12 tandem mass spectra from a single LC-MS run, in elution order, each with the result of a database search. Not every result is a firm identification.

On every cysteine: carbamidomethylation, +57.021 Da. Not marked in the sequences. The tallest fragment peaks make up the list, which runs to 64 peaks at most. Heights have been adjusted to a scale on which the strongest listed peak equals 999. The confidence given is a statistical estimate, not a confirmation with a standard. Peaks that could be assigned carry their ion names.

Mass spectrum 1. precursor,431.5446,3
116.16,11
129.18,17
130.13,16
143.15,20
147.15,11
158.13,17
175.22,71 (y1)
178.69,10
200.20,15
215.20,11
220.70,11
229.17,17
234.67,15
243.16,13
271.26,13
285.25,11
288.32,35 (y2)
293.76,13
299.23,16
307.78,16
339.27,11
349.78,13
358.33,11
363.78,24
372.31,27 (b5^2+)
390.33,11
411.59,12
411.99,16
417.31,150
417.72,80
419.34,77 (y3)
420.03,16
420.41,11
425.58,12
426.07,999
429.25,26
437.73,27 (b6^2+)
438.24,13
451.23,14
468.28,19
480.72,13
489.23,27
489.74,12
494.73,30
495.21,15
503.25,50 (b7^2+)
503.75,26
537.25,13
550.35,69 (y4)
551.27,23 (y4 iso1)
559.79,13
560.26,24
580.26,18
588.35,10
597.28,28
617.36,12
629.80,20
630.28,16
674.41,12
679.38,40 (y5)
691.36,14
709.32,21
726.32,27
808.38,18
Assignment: [Carbamyl]-RREEEMMIR, probability 90%
Formula: C50H89N19O17S2 | Mass error: -0.4 ppm | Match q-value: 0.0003 | Neutral mass: 1291.612 Da

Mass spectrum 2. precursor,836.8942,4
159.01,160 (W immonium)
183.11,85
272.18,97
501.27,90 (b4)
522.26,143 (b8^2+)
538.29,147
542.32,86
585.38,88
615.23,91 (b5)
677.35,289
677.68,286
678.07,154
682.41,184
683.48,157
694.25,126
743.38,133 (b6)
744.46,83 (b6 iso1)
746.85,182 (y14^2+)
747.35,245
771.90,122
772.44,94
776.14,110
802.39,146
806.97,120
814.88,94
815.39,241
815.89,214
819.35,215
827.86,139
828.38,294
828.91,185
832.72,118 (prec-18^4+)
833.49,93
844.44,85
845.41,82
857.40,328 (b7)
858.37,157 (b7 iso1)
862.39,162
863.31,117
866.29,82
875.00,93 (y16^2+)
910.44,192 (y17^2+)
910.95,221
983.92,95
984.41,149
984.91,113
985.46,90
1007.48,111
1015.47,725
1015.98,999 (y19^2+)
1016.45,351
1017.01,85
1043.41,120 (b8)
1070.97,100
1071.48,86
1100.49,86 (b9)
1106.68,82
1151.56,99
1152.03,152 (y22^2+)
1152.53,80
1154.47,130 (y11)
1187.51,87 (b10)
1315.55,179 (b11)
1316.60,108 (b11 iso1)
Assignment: RQTN[Deamidated]NQNWGSQPIAQQPLQGGDHSGNYGYK, probability 60%; RQ[Deamidated]TNNQNWGSQPIAQQPLQGGDHSGNYGYK, probability 15%; RQTNN[Deamidated]QNWGSQPIAQQPLQGGDHSGNYGYK, probability 10%
Same sequence; the site is what is uncertain.
Neutral mass: 3343.548 Da

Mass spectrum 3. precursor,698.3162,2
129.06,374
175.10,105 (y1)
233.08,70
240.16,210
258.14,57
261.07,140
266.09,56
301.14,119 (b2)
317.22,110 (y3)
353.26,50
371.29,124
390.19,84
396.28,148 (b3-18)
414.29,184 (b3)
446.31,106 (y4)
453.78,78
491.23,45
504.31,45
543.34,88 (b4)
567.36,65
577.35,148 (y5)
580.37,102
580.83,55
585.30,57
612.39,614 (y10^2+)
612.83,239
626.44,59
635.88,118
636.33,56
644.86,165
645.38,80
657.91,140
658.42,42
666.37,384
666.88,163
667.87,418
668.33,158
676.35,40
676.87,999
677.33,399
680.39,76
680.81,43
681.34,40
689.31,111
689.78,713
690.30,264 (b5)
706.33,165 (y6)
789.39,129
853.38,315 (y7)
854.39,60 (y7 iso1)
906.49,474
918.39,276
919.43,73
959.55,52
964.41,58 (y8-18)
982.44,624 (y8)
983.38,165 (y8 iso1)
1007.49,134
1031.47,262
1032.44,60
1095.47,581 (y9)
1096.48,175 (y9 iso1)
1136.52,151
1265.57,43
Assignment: [Carbamyl]-EKLEM[Oxidation]EMEAAR, probability 65%
Neutral mass: 1394.618 Da

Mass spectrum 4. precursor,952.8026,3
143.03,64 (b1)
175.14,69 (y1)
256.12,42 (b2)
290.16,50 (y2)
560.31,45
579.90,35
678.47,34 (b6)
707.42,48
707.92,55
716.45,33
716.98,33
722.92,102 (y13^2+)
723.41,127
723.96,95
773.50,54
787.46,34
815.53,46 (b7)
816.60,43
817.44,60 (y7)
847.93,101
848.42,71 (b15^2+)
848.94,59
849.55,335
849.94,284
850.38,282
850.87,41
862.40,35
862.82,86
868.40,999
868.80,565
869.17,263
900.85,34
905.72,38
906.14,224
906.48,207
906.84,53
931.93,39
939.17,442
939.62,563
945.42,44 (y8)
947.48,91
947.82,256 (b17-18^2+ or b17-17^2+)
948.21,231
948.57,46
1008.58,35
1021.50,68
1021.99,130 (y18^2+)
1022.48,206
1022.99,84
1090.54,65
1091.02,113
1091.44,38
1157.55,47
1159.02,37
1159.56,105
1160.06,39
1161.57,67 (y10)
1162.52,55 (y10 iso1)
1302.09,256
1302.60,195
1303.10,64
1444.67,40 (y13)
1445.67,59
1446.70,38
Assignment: [Carbamyl]-VLPGMHHPIQMKPADSEKNNAVEDR, probability 40%
Neutral mass: 2855.386 Da

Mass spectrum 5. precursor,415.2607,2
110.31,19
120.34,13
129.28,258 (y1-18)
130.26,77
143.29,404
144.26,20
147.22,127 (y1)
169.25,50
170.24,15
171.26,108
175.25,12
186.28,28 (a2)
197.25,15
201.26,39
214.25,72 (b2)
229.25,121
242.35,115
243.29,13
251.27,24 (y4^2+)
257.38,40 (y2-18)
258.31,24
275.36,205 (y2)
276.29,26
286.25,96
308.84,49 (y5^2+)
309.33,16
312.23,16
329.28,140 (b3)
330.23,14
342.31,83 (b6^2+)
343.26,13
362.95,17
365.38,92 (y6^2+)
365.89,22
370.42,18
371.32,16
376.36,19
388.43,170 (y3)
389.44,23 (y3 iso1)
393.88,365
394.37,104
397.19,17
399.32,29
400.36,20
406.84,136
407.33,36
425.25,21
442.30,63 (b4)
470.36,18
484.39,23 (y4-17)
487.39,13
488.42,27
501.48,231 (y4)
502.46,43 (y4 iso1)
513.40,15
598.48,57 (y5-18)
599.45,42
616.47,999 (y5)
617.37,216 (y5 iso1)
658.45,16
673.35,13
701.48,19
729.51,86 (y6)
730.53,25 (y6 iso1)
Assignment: [Carbamyl]-GIDLLKK, probability 80%
Neutral mass: 828.507 Da

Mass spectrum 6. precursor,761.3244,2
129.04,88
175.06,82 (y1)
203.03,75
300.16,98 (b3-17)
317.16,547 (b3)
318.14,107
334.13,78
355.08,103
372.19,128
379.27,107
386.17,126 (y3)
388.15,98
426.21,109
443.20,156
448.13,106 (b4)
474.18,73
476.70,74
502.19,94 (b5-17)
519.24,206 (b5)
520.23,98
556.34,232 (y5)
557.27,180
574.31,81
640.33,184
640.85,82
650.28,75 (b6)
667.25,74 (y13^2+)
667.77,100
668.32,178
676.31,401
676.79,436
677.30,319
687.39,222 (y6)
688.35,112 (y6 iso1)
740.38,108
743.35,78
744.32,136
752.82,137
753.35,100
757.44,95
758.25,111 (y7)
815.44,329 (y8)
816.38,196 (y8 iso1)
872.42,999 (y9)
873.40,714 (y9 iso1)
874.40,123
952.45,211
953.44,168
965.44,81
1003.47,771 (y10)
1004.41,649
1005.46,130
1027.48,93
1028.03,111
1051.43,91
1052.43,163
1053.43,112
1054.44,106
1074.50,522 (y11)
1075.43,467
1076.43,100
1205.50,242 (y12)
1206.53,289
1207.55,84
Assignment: MGQMAMGGAMGIN[Ammonia-loss]NR, probability 35%; MGQMAMGGAMGINN[Ammonia-loss]R, probability 35%
Same sequence; the site is what is uncertain.
Neutral mass: 1520.634 Da

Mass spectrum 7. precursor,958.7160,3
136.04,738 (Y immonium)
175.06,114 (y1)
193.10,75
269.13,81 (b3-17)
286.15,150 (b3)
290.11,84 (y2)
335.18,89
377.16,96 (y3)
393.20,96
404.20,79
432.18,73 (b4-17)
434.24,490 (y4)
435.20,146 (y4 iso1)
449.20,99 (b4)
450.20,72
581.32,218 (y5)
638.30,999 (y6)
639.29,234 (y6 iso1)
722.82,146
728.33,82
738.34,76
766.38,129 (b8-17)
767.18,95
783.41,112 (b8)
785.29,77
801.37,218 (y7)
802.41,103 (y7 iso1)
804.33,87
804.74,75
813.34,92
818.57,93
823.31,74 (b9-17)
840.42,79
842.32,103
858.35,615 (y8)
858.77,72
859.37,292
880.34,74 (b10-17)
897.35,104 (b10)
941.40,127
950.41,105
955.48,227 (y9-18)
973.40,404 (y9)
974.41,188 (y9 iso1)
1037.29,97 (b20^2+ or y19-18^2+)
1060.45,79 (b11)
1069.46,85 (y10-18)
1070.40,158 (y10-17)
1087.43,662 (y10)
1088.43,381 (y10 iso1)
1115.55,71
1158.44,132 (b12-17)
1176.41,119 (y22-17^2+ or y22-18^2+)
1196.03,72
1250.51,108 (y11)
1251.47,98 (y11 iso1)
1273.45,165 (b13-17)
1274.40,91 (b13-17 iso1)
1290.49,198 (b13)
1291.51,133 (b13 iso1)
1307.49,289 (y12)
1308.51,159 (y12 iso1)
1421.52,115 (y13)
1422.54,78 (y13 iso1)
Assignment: R[Deamidated]GAYGGGYGGYDDYNGYNDGYGFGSDR, probability 90%
Formula: C125H160N34O46 | Mass error: +1.2 ppm | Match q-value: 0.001 | Neutral mass: 2873.126 Da

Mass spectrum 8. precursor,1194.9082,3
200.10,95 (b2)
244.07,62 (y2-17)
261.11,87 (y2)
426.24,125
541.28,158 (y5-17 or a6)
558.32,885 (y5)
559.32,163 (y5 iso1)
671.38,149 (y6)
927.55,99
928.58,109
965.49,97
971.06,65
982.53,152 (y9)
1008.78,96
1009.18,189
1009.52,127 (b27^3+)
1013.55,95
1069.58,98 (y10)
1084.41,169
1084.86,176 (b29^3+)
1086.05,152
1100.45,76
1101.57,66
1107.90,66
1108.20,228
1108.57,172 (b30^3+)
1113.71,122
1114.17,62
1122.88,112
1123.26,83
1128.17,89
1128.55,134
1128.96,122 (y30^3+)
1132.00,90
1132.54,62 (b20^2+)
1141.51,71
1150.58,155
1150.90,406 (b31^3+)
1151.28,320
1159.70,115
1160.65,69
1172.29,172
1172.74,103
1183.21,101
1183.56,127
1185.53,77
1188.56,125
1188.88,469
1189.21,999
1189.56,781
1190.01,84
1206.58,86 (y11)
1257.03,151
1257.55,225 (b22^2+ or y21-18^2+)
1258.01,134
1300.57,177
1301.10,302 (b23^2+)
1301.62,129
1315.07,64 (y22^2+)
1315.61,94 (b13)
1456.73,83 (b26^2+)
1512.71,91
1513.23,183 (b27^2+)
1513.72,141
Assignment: AQQGPSAQ[Deamidated]GKPTYFREEEEEIHSPTLLPEAQN, probability 15%; AQQ[Deamidated]GPSAQGKPTYFREEEEEIHSPTLLPEAQN, probability 10%
Same sequence; the site is what is uncertain.
Neutral mass: 3581.703 Da

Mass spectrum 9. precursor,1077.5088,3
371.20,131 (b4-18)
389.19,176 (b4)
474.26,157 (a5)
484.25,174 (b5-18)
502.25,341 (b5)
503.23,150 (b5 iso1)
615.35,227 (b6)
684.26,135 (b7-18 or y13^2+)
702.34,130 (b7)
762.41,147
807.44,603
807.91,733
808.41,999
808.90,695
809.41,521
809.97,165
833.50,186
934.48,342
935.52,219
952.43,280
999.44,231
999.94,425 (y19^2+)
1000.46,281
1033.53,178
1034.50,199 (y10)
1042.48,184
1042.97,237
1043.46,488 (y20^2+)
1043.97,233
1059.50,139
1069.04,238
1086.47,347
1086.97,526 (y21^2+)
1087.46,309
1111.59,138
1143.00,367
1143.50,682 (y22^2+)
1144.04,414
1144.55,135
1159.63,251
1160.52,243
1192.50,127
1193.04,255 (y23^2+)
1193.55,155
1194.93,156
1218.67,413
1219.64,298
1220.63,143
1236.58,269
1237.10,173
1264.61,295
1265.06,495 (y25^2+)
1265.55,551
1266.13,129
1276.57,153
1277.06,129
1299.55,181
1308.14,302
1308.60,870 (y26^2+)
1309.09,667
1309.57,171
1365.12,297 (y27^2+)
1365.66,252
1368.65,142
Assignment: GSDELLSGSVLSSPNSNMSSM[Oxidation]VVTAN[Deamidated]GNDSKK picked at isotope +1, probability 35%; GSDELLSGSVLSSPNSN[Deamidated]MSSM[Oxidation]VVTANGNDSKK picked at isotope +1, probability 25%; GSDELLSGSVLSSPN[Deamidated]SNMSSM[Oxidation]VVTANGNDSKK picked at isotope +1, probability 20%; GSDELLSGSVLSSPNSNMSSM[Oxidation]VVTANGN[Deamidated]DSKK picked at isotope +1, probability 5%
Neutral mass: 3229.505 Da (M+1 peak)

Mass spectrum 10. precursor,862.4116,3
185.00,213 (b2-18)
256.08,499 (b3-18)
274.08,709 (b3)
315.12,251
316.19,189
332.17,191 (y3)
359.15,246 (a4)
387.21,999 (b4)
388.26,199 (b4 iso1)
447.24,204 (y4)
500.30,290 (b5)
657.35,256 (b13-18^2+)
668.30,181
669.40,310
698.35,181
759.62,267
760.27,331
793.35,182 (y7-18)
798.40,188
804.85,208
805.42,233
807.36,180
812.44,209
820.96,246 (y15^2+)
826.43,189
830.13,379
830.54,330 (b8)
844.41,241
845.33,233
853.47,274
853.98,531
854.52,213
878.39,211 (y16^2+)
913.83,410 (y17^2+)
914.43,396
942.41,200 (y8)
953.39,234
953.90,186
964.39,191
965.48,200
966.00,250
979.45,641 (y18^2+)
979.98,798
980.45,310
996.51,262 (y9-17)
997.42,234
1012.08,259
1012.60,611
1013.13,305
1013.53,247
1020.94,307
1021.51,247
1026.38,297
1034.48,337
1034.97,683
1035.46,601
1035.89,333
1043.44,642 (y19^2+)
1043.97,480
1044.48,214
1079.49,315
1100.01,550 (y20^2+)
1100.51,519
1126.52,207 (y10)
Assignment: DSALIQMADGNQSQLAMNHLN[Deamidated]GQK, probability 95%
Formula: C105H173N33O39S2 | Mass error: +4.6 ppm | Neutral mass: 2584.213 Da

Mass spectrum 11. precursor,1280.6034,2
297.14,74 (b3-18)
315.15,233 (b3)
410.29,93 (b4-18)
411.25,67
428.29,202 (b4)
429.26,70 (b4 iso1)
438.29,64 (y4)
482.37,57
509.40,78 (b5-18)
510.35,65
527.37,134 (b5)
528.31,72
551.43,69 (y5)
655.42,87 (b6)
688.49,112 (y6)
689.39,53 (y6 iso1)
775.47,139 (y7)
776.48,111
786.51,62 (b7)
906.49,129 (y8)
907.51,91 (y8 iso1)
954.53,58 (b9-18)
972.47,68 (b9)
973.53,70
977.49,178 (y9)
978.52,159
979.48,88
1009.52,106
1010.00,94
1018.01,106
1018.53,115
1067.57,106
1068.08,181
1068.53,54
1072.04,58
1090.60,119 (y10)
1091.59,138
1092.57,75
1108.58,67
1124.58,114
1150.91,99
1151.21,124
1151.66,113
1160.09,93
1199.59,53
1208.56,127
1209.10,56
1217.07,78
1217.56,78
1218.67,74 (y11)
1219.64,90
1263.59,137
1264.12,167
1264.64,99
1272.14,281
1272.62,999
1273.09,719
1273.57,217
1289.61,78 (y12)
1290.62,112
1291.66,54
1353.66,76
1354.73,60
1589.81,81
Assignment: ENALVQMADGNQAQLAMSHLN[Ammonia-loss]GHK, probability 70%
Neutral mass: 2559.192 Da

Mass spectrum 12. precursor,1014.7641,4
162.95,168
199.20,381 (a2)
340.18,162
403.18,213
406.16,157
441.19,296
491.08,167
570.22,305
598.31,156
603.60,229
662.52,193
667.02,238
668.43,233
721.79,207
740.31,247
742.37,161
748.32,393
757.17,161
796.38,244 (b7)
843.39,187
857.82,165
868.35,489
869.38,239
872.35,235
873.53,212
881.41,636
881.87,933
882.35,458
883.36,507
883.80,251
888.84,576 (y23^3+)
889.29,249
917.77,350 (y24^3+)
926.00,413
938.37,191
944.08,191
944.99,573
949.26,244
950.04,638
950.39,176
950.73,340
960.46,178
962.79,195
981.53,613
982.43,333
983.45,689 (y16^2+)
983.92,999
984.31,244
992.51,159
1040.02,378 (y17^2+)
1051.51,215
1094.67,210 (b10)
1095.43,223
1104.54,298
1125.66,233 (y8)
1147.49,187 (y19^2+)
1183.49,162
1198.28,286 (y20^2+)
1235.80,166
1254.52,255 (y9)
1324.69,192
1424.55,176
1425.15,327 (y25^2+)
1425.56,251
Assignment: IIPTLEEGLQLPSPTATSQLPLESDAVECLNYQHYK picked at isotope +1, probability 85%
Formula: C180H284N44O60S | Neutral mass: 4055.027 Da (M+1 peak)

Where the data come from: Species sampled: Homo sapiens. Digestion of the proteins employed trypsin. MS instrument: Orbitrap Fusion Lumos | fragmentation: HCD. Low-resolution MS/MS; allow 0.5 m/z on fragment masses.